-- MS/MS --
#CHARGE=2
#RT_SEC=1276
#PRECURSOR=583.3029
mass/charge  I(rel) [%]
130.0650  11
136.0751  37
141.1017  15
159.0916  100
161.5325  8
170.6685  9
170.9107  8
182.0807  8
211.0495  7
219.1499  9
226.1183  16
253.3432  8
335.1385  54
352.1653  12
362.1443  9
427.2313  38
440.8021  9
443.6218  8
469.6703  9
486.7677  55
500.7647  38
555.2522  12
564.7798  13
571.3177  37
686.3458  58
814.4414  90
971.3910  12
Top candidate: DRTVVDKWF (confidence 0.99)
Calculated mass: 1164.5928 Da
Explained intensity: 49%
Precursor neutral mass: 1164.591 Da
Residues whose order the peaks leave open: D1-V5
Identified fragments: 352.1653 y2 | 571.3177 b5 | 686.3458 b6 | 814.4414 b7 | 500.7647 b8 2+ | 159.0916 imm W

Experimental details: Proteolysis was carried out with chymotrypsin. The fragmentation method was HCD, and the measurements were made on Q Exactive.